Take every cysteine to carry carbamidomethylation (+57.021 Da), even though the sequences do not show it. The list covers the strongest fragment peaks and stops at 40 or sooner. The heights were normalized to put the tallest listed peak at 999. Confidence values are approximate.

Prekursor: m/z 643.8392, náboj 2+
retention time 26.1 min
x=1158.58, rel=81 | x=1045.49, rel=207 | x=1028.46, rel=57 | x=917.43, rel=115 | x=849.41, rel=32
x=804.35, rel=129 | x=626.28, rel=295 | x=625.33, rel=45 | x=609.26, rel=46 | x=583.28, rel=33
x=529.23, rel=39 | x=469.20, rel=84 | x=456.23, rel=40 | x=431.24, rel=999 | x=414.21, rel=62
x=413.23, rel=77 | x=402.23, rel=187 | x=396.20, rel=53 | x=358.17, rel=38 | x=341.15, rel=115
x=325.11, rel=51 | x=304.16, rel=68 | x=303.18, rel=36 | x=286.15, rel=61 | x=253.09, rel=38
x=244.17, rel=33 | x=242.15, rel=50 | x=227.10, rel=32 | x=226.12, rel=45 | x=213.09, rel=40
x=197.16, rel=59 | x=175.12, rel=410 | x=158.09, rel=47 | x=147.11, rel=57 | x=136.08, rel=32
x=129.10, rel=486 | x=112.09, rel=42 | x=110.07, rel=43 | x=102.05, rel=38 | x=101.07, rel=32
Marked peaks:
| m/z | ion |
|---|---|
| 175.12 | y1 +R |
| 304.16 | y2 +E |
| 804.35 | y6 |
| 917.43 | y7 +I |
| 1045.49 | y8 +Q |
| 1158.58 | y9 +I |
| 158.09 | y1-NH3 |
| 286.15 | y2-H2O |
| 1028.46 | y8-NH3 |
| 101.07 | imm(Q) |
| 102.05 | imm(E) |
| 112.09 | imm(R-NH3) |
Match: KIQINQEEER (0.99)
Calculated monoisotopic mass: 1285.6626 Da; Intensity explained: 29%; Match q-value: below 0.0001; Protein: RNA-binding protein 34 (RBM34, P42696); Protein positions: 171-180; Precursor neutral mass: 1285.664 Da; Residues whose order the peaks leave open: N5-E8

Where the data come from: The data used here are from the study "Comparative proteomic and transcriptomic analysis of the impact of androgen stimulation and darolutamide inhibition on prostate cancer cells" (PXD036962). In terms of species, the sample is from Homo sapiens. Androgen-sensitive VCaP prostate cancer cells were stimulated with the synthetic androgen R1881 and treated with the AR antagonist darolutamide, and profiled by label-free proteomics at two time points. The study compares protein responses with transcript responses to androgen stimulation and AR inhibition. The sample: strain: VCaP; material: prostate cancer cell line. Enzymatic digestion was performed using trypsin. The peptide ions were fragmented by HCD; the mass spectrometer was Q Exactive Plus.